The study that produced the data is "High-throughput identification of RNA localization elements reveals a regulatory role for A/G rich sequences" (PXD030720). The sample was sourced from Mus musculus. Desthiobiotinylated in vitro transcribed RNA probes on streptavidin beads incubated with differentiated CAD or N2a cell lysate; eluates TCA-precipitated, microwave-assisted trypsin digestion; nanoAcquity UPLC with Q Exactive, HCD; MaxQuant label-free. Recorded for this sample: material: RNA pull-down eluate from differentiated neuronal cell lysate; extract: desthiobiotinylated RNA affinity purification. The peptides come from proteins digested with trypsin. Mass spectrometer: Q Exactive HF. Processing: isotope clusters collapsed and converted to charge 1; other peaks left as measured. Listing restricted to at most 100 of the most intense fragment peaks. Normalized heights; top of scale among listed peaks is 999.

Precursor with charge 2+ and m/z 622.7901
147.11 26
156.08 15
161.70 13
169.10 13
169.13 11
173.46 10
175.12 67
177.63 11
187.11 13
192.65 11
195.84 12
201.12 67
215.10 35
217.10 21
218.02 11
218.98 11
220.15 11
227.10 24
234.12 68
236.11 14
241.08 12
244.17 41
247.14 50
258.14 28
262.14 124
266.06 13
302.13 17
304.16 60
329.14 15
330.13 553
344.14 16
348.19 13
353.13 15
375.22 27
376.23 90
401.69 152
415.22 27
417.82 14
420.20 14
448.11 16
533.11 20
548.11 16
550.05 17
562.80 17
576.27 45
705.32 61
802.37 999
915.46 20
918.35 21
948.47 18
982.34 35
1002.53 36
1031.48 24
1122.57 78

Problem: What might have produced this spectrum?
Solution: VDDLPEGTQDR
Probability: 99%
Alternatives: n/a

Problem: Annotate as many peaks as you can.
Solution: y1+ at 175.12 | y5+ at 576.27 | y6+ at 705.32 | y7+ at 802.37 | y7++ at 401.69 | y8+ at 915.46 | b2+ at 215.10 | b3+ at 330.13 | a2+ at 187.11 | a3+ at 302.13 | int PE at 227.10 | int DDL at 344.14